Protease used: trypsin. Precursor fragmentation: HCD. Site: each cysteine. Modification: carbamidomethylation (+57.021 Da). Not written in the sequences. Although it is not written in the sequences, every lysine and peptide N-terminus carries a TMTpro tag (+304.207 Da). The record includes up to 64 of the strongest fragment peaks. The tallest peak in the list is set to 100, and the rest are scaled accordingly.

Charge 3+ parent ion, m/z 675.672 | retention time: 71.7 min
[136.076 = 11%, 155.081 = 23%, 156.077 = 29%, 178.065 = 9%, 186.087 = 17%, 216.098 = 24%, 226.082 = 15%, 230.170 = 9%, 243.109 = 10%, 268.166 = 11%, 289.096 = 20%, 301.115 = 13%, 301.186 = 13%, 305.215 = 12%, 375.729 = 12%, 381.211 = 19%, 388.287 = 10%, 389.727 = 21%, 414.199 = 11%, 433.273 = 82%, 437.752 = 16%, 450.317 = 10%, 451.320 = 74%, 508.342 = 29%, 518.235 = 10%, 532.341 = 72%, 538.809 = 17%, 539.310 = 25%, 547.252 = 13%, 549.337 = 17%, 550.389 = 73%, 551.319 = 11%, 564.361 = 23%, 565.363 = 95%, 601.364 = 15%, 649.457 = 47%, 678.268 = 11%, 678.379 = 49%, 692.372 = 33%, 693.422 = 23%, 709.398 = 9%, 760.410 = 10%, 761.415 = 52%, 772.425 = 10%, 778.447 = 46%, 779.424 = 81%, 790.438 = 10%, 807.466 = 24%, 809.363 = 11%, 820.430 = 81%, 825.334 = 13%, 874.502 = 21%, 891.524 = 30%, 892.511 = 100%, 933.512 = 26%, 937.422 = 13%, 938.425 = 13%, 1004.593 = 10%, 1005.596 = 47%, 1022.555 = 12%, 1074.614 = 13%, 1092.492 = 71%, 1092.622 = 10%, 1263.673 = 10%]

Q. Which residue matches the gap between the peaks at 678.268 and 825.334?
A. Delta = 147.066; match: phenylalanine (F) (residue mass 147.068).

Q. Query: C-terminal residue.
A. H (histidine).

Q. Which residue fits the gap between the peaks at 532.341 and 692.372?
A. A residue mass of 160.031, that of cysteine (C) with carbamidomethylation, matches the observed gap of 160.031.

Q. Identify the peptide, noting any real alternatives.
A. QVCQLPGLFCYAQH
P(correct): 0.99
Lower-ranked matches: -

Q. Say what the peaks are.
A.
ion	m/z
b1	433.273
b4	820.430
b2	532.341
y9	1092.492
b3	692.372
y1	156.077
b5	933.512
y6	825.334
y7	938.425
intact tag	305.215
internal LPG	268.166
Y immonium	136.076
y5	678.268
y4	518.235

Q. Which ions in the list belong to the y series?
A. y1, y4, y5, y6, y7 and y9.

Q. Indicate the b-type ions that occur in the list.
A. b1, b2, b3, b4 and b5.

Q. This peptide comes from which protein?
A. Mitochondrial carrier homolog 2 (Mtch2, Q791V5), residues 47 to 60.

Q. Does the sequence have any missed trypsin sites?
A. No, none.